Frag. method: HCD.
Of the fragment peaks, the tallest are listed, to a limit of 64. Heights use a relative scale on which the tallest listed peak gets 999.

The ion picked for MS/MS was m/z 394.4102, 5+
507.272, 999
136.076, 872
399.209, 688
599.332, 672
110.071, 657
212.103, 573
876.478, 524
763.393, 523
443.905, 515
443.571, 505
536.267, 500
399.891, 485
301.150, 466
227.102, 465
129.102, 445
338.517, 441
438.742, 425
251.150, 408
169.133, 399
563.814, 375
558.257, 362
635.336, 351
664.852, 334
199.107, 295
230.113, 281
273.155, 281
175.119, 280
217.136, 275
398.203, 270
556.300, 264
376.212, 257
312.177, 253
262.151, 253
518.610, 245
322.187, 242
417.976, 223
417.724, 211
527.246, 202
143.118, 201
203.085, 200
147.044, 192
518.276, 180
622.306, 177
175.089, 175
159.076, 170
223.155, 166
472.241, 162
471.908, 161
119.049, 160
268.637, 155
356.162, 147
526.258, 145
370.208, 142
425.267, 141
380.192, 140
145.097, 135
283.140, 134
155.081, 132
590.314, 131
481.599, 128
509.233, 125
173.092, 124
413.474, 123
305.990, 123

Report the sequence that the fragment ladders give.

The precursor m/z of 394.4102 at charge 5+ translates to a neutral mass of 1967.015 Da.

y series, reading in from the C-terminus, initial value water plus a proton (19.018):
y1 175.119: +156.101 = R
y2 262.151: +87.032 = S
y3 399.209: +137.058 = H
y4 536.267: +137.058 = H
y5 635.336: +99.069 = V
y6 763.393: +128.057 = Q
y7 876.478: +113.085 = L/I
From the end of the y ladder to the whole peptide (MH+): 1091.54 = a gap of unknown composition

b series from the N-terminal end, starting value H+ (1.007):
b2 173.092: +172.085 = a gap that fits A + T (order open)
b3 230.113: +57.021 = G
b4 301.150: +71.037 = A
b5 398.203: +97.053 = P
b6 527.246: +129.043 = E

Across the two ladders, b 527.246 to the complement of y 876.478: 565.31 = a gap of unknown composition

Together the steps give (172.085 Da)GAPE(565.31 Da)LQVHHSR, with each open stretch written as its mass. Any L could be I.

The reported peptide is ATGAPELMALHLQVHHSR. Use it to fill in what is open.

The gap of 172.085 is AT, calculated 172.085.
The gap of 565.31 is LMALH, calculated 565.305.
Calculated mass 1967.016 Da; observed 1967.015 Da.

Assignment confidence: firm
Peak labels: 110.071 -> H immonium, 145.097 -> a2, 155.081 -> b2-H2O, 159.076 -> TG internal, 173.092 -> b2, 175.089 -> MA-CO internal, 175.119 -> y1, 199.107 -> PE-CO internal, 203.085 -> MA internal, 212.103 -> b3-H2O, 223.155 -> LH-CO internal, 227.102 -> PE internal, 230.113 -> b3, 251.150 -> LH internal, 262.151 -> y2, 268.637 -> y4^2, 273.155 -> a4, 283.140 -> b4-H2O, 301.150 -> b4, 322.187 -> ALH internal, 338.517 -> y8^3, 370.208 -> a5, 376.212 -> y9^3, 380.192 -> b5-H2O, 398.203 -> b5, 399.209 -> y3, 399.891 -> y10^3, 438.742 -> y7^2, 443.571 -> y11^3, 443.905 -> y11^3 iso1, 507.272 -> y8^2, 509.233 -> b6-H2O, 527.246 -> b6, 536.267 -> y4, 563.814 -> y9^2, 599.332 -> y10^2, 635.336 -> y5, 664.852 -> y11^2, 763.393 -> y6, 876.478 -> y7